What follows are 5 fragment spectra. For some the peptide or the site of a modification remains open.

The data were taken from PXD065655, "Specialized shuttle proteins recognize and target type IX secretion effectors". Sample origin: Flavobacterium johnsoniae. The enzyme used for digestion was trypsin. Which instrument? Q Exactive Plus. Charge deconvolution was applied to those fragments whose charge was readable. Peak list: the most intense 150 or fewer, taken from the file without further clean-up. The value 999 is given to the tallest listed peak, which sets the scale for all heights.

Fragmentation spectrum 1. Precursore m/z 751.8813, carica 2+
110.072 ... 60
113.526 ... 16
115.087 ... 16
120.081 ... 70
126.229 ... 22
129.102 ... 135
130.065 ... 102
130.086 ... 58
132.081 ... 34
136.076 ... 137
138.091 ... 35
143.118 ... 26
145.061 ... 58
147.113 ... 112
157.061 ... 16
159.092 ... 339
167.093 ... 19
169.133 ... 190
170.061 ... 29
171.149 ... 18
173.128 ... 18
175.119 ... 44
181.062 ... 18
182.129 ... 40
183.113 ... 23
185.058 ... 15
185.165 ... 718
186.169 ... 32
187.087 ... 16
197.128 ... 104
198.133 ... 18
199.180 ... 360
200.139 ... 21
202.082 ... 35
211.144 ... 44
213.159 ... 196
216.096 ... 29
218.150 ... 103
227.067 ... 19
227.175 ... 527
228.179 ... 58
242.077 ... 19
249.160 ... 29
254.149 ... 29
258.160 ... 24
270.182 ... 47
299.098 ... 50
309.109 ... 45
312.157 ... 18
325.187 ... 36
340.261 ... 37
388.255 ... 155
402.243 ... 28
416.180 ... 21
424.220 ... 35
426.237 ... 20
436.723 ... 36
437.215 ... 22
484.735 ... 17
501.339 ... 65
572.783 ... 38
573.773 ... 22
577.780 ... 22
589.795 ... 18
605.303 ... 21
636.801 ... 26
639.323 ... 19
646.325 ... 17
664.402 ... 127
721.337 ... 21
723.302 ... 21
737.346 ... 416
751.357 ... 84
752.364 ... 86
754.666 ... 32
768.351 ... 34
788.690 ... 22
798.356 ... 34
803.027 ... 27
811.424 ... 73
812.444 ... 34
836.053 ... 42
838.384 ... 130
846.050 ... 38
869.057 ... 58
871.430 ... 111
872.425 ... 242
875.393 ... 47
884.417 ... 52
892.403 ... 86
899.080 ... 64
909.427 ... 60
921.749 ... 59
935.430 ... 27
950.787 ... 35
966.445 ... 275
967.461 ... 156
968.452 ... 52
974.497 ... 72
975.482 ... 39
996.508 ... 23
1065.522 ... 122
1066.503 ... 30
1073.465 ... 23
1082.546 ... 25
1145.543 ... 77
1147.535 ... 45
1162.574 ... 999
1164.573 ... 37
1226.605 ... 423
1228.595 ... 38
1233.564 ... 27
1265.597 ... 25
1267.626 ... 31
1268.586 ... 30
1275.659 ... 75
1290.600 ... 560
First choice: VIGSD(cam)YM(ox)YLGLAK, probability 90%
Mods: carbamidomethylation on D5 and oxidation on M7; Bond coverage: 10 of 12
Labelled peaks:
147.113 → y1
218.150 → y2
388.255 → y4
501.339 → y5
664.402 → y6
811.424 → y7
974.497 → y8
573.773 → y9 2+
1233.564 → y10
1290.600 → y11
213.159 → b2
270.182 → b3
129.102 → y1-H2O
130.086 → y1-NH3
200.139 → y2-H2O
1082.546 → y9-CH4SO
1226.605 → y11-CH4SO
636.801 → y11-H2O 2+
185.165 → a2
136.076 → Imm-Y
186.169 → a2 iso1

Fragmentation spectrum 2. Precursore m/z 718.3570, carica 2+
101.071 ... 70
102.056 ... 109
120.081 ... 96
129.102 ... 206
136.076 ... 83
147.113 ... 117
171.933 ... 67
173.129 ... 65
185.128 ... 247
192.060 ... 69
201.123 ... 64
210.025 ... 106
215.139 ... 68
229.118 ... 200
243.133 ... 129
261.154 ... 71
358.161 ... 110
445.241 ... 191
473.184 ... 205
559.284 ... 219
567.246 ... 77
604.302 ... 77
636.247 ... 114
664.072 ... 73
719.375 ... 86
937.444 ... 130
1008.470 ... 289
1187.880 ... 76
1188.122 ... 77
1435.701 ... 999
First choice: (fo)-SLEDYIKNPSNK, probability 70%; alternatively S(fo)LEDYIKNPSNK, probability 20%
Positional isomers that this scan does not fully resolve.
Organism: Flavobacterium johnsoniae
Labelled peaks, taking the likeliest candidate:
147.113 → y1
261.154 → y2
445.241 → y4
559.284 → y5
604.302 → y10 2+
229.118 → b2
358.161 → b3
473.184 → b4
636.247 → b5
129.102 → y1-H2O
201.123 → a2
1435.701 → p
102.056 → Imm-E
136.076 → Imm-Y

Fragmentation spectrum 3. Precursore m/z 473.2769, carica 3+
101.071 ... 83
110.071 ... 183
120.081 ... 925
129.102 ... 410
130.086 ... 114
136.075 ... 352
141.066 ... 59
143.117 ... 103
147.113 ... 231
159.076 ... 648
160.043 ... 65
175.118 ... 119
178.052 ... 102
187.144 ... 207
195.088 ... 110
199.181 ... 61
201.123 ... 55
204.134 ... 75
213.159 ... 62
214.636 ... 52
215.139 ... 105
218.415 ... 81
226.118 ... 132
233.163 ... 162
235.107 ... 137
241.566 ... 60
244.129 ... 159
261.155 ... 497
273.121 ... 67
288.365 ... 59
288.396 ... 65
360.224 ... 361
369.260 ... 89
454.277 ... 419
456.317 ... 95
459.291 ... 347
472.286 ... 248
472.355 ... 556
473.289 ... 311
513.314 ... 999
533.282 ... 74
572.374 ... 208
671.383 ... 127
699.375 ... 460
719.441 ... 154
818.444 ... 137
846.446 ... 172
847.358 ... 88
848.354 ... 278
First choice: RVLSGE(cam)FIVVNK, probability 65%; alternatively (cam)-RVLSGEFIVVNK, probability 10%
Positional isomers that this scan does not fully resolve.
Labelled peaks, taking the likeliest candidate:
147.113 → y1
261.155 → y2
360.224 → y3
459.291 → y4
572.374 → y5
719.441 → y6
369.260 → b3
513.314 → b5
699.375 → b6
846.446 → b7
129.102 → y1-H2O
130.086 → y1-NH3
244.129 → y2-NH3
120.081 → b2-NH3 2+
671.383 → a6
201.123 → internal LS
213.159 → internal VL

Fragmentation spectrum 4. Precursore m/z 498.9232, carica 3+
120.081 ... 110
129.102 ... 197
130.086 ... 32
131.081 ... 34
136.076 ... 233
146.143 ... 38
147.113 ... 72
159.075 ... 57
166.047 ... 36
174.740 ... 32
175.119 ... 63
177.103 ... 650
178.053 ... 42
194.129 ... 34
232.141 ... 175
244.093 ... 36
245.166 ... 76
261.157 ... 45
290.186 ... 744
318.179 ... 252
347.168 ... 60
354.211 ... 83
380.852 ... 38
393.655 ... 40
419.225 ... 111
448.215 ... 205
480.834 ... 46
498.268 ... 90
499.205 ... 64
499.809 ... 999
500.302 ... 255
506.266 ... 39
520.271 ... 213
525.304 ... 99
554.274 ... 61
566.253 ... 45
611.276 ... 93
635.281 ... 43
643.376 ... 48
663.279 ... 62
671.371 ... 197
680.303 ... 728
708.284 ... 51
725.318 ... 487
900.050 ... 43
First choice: KVTVNEVNYTD(cam)R, probability 65%
Labelled peaks:
175.119 → y1
347.168 → y2
448.215 → y3
611.276 → y4
725.318 → y5
671.371 → b6
525.304 → b5-NH3
643.376 → a6
136.076 → Imm-Y

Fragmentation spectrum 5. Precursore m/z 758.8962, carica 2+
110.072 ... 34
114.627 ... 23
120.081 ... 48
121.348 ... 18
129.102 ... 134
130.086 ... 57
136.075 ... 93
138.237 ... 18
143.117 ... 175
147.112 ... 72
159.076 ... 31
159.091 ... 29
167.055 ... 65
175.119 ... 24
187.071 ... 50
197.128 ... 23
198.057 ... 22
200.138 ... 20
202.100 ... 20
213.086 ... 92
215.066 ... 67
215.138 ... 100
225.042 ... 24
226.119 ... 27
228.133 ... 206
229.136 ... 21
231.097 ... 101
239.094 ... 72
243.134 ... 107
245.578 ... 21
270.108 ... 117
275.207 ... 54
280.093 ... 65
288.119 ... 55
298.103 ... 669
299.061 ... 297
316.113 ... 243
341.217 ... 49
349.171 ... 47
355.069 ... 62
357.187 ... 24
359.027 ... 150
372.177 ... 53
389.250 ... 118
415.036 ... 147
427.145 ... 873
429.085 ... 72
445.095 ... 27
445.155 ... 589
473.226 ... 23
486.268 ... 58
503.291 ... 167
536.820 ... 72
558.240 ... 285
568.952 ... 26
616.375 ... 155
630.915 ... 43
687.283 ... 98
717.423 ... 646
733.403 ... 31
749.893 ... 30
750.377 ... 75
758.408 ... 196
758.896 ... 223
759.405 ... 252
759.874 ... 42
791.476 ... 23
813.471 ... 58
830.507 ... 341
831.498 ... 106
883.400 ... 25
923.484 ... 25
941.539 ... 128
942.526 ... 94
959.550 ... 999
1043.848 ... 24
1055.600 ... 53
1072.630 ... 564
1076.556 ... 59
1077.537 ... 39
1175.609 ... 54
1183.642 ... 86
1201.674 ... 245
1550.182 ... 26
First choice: (fo)-DATEIEITLNNKK, probability 85%
Mods: formylation on the N-terminus; Bond coverage: 11 of 12; Organism: Flavobacterium johnsoniae
Labelled peaks:
147.112 → y1
275.207 → y2
389.250 → y3
503.291 → y4
616.375 → y5
717.423 → y6
830.507 → y7
959.550 → y8
1072.630 → y9
536.820 → y9 2+
1201.674 → y10
215.066 → b2
316.113 → b3
445.155 → b4
558.240 → b5
687.283 → b6
129.102 → y1-H2O
130.086 → y1-NH3
486.268 → y4-NH3
941.539 → y8-H2O
942.526 → y8-NH3
1055.600 → y9-NH3
298.103 → b3-H2O
427.145 → b4-H2O
883.400 → b8-H2O
187.071 → a2
288.119 → a3
749.893 → p-H2O 2+
750.377 → p-NH3 2+
758.896 → p 2+
197.128 → internal IT-H2O
200.138 → internal LN-CO
213.086 → internal TE-H2O
215.138 → internal IT
228.133 → internal LN
231.097 → internal TE
243.134 → internal EI
357.187 → internal NNK
372.177 → internal EIE
473.226 → internal TEIE
229.136 → internal LN iso1